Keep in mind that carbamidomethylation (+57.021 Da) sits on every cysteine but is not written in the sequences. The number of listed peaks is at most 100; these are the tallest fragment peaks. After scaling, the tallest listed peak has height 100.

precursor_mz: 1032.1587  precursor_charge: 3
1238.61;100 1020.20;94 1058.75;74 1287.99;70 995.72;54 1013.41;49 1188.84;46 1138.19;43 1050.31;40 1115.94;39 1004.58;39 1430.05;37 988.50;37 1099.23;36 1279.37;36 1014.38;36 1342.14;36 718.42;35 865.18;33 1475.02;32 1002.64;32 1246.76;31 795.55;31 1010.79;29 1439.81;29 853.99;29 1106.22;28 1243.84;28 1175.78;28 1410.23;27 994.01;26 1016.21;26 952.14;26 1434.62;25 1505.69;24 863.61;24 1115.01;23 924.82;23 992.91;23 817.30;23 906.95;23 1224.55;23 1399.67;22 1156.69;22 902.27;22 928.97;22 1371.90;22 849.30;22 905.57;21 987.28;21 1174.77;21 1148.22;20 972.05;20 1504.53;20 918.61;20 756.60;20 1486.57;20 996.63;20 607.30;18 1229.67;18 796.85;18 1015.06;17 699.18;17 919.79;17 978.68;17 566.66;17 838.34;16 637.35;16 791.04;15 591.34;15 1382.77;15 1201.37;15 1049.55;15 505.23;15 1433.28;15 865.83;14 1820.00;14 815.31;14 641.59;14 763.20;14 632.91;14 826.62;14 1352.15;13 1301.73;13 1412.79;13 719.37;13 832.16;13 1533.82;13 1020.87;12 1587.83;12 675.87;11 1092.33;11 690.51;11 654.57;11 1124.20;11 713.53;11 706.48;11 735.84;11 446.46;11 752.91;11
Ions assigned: 718.42 -> y8 | 865.18 -> y9 | 1238.61 -> y12 | 795.55 -> y15++ | 1138.19 -> y21++ | 1224.55 -> y23++ | 1287.99 -> y24++ | 1504.53 -> b13 | 752.91 -> b13++ | 1058.75 -> b18++ | 1115.01 -> b19++ | 1188.84 -> b20++ | 1486.57 -> b13-H2O | 1106.22 -> b19-H2O++ | 719.37 -> y8 13C
Match: EELFQGDAFHQSDTHIFIIM(ox)GASGDLAK isolated at M+1 (prob. 75%)
Precursor neutral mass: 3093.454 Da (M+1 peak)

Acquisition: Source species: Homo sapiens. Sample conditions: strain: HEK293T; material: Flag-immunopurified G6PD from cells; genotype: G6PD site-specific acetyl-lysine K89; extract: in-gel trypsin digest of G6PD band. Proteolytic enzyme: trypsin. These are CID spectra acquired on LTQ Orbitrap. Expect fragment mass errors of up to 0.5 m/z.